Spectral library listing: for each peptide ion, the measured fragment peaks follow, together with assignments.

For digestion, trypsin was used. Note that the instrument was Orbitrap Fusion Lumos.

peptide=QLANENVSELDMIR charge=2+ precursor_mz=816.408
136.075	66	?
141.066	12	?
141.102	16	?
147.113	22	?
159.092	17	?
171.113	11	?
173.128	17	?
175.119	60	y1
186.088	10	internal-AN
187.144	20	?
196.145	14	?
197.128	37	?
198.088	11	?
201.124	18	?
214.155	39	a2
215.137	10	?
223.107	17	?
224.139	15	b2-18
235.144	50	?
242.149	24	b2
244.093	17	internal-NE
249.161	11	?
263.138	31	?
268.166	10	?
272.175	11	?
288.203	11	y2
296.161	12	b3-17
313.188	16	b3
332.161	25	?
350.170	13	?
359.197	16	?
361.145	9	?
419.243	34	y3
538.257	13	b5-18
539.248	14	b5-17
570.292	20	?
612.814	11	?
632.350	25	?
647.353	23	y5
772.430	32	?
776.394	16	y6
807.403	34	prec-18^2+
834.415	13	?
835.401	10	?
863.428	100	y7
948.451	14	?
962.489	35	y8
1005.472	82	?
1030.465	19	?
1058.554	12	?
1076.540	51	y9
1118.563	33	?
1131.528	15	?
1205.566	24	?
1215.551	14	?
1319.632	48	y11
1331.657	13	?
1332.648	15	?
1368.663	17	?
1369.649	18	?
1373.637	14	y12-17
1390.663	63	y12
1398.671	11	?
1514.721	14	?
P(correct): 99%

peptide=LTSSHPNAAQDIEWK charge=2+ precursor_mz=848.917
146.257	6	?
147.112	31	y1
153.238	6	?
159.064	5	?
159.091	60	imm(W)
170.059	6	?
175.119	7	?
178.133	19	?
187.143	8	a2
197.103	5	internal-SH-28
206.128	15	?
212.102	11	internal-PN
215.138	14	b2
225.098	11	internal-SH
269.452	6	?
283.140	14	internal-PNA
288.170	14	?
298.154	8	?
307.176	8	?
316.165	16	y2-17
333.192	80	y2
360.973	7	?
444.224	25	y3-18
462.236	14	y3
480.255	20	?
482.235	18	internal-PNAAQ
490.235	8	?
498.266	51	a5
508.251	37	b5-18
526.261	24	b5
561.764	11	b11^2+
575.318	21	y4
578.271	6	?
597.264	40	internal-PNAAQD
607.279	6	?
645.810	8	y11-18^2+
663.666	7	?
690.349	14	y5
710.339	8	?
726.680	7	?
737.353	7	b7
741.853	8	y13^2+
780.404	11	a8
792.365	8	y14^2+
801.392	8	y6-17
808.400	11	b8
822.356	9	?
839.388	22	?
864.886	7	?
879.433	21	b9
908.372	9	?
960.491	9	y8
1007.504	12	b10
1025.474	16	?
1074.510	12	y9
1122.517	72	b11
1171.573	100	y10
1235.587	20	b12
1336.649	12	a13
1364.635	40	b13
1365.617	12	?
P(correct): 99%